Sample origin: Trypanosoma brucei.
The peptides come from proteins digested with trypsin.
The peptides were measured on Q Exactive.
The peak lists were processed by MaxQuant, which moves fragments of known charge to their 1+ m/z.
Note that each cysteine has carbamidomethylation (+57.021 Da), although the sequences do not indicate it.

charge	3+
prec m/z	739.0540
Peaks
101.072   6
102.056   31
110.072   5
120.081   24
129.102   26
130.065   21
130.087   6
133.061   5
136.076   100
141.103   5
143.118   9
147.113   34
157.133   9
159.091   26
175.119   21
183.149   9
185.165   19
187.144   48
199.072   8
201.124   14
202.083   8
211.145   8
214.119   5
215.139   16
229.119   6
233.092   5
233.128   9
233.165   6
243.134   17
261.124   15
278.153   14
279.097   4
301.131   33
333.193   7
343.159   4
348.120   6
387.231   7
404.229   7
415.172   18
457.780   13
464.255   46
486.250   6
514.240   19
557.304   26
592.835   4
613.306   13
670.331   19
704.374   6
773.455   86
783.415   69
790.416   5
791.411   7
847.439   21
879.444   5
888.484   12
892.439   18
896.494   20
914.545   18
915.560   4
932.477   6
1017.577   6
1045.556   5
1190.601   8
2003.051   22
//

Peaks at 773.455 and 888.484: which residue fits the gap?
Taking the difference yields 115.029, in agreement with aspartate (D), residue mass 115.027.

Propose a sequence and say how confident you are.
YHNVVGLLESNTDPLVSVMK, 0.99

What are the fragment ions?
imm. E 102.056, imm. H 110.072, y1-H2O 129.102, y1-NH3 130.087, imm. Y 136.076, y1 147.113, internal PL-CO 183.149, internal SN 202.083, internal PL 211.145, internal NV 214.119, internal LE-CO 215.139, internal LE 243.134, y2-NH3 261.124, y2 278.153, b2 301.131, y7++ 387.231, b3 415.172, y4 464.255, b4 514.240, b5 613.306, b6 670.331, y7 773.455, b7 783.415, y8 888.484, b8 896.494, y11 1190.601

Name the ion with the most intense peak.
m/z 136.076 is due to imm. Y, that is, the immonium ion of tyrosine.

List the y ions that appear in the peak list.
y1, y2, y4, y7, y8 and y11.

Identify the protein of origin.
26S proteasome regulatory subunit 4 homolog (Tb11.02.1220, Q386D8), residues 153 to 172.

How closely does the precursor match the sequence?
Taking 739.0524 as the calculated m/z, the error equals +2.1 ppm.